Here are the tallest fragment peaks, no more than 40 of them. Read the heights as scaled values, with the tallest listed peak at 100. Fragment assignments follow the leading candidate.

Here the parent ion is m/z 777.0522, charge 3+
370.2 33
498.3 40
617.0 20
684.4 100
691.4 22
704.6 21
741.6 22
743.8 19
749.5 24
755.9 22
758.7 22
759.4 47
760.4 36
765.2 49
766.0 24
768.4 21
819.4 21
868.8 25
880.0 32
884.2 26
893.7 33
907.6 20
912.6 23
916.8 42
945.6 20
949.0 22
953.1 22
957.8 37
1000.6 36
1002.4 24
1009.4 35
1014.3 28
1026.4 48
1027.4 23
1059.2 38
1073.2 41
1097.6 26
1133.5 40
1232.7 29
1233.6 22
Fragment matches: 370.2 is y3 | 498.3 is y4 | 684.4 is y5 | 912.6 is y7 | 1026.4 is y8 | 1097.6 is y9 | 893.7 is y16^2 | 957.8 is y17^2 | 1014.3 is y18^2 | 691.4 is b6 | 1133.5 is b11 | 1232.7 is b12 | 617.0 is b12^2 | 916.8 is b17^2 | 1009.4 is b19^2 | 1073.2 is b20^2 | 907.6 is b17-18^2 | 1027.4 is y8 M+1 | 1233.6 is b12 M+1
Assignment: NGMIQFTNLGGVANDIWQGQR(+10)
Certainty: secure
Chemical formula: C94[13C]6H155N27[15N]4O31S
Precursor error: +1.7 ppm
Intensity explained: 54%
Bond coverage: 13 of 20
Residues the ladder does not order: N1-M3, T7-G11, D15-I16

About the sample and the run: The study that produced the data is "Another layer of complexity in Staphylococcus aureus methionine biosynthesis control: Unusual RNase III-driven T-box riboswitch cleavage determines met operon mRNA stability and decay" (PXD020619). The sample was taken from Staphylococcus aureus subsp. aureus str. Newman. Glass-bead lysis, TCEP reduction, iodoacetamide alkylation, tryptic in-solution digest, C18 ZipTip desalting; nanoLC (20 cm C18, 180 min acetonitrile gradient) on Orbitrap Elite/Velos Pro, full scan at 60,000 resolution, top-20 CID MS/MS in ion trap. Digestion protease: trypsin. MS2 fragmentation method: CID. Fragment masses are of low resolution, good to about 0.5 m/z.